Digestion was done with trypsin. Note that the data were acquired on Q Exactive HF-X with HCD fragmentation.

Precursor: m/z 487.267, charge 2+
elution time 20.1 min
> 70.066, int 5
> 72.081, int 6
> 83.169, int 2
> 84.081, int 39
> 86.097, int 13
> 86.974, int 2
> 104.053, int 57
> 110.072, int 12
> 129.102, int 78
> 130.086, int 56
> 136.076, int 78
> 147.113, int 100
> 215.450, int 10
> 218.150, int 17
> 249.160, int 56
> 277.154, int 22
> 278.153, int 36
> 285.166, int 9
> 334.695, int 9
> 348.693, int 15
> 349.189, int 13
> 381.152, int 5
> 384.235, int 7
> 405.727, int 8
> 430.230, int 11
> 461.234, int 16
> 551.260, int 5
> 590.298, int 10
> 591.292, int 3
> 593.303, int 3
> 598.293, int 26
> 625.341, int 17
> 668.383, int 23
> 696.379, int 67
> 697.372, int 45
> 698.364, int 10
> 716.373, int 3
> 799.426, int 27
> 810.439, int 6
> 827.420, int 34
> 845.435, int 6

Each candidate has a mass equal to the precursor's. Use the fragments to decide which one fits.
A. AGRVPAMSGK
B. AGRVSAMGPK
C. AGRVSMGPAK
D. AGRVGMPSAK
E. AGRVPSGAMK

E fits best. The number of matched b and y ions is 5 for A, 5 for B, 6 for C, 6 for D and 10 for E.

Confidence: 0.99
What each peak is: 70.066 imm(P), 72.081 imm(V), 84.081 imm(K-NH3), 104.053 imm(M), 129.102 y1-H2O, 130.086 y1-NH3, 147.113 y1, 278.153 y2, 285.166 b3, 348.693 b8 2+, 349.189 y3, 384.235 b4, 590.298 y6, 625.341 b7, 668.383 a8, 696.379 b8, 799.426 a9, 827.420 b9